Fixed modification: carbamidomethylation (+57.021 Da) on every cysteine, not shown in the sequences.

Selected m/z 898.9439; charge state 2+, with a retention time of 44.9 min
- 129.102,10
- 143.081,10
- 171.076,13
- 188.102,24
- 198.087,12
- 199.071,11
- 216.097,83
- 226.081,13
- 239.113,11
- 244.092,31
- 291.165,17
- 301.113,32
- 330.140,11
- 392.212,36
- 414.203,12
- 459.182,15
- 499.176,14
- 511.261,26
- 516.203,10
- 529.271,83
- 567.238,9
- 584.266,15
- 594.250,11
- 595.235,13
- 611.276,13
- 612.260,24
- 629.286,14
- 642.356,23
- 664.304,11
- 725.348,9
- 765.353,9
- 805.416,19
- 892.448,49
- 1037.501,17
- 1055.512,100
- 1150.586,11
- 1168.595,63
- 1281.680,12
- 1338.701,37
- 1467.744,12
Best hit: NTNEGLIYSYIHTGSK - 0.99
PTMs: none | Molecular formula: C79H121N21O27 | Monoisotopic mass: 1795.8741 Da | Backbone bonds with an ion: 12 of 15 | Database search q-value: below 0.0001 | Taxon: Phaeodactylum tricornutum | Residues whose order the peaks leave open: N1-T2, G14-K16
Assigned peaks:
129.10,y1-H2O
188.10,a2
198.09,b2-H2O
199.07,b2-NH3
216.10,b2
226.08,int. NE-H2O
239.11,int. HT
244.09,int. NE
291.17,y3
301.11,int. NEG
330.14,b3
392.21,y4
459.18,b4
499.18,b5-NH3
511.26,y5-H2O
516.20,b5
529.27,y5
611.28,b6-H2O
612.26,b6-NH3
629.29,b6
642.36,y6
725.35,b7-NH3
805.42,y7
892.45,y8
1037.50,y9-H2O
1055.51,y9
1150.59,y10-H2O
1168.60,y10
1281.68,y11
1338.70,y12
1467.74,y13

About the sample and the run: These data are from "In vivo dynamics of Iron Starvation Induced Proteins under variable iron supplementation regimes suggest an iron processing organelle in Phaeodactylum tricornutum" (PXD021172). Organism(s): Phaeodactylum tricornutum. Experimental condition: material: cells. Enzyme: trypsin. Source instrument: Q Exactive Plus.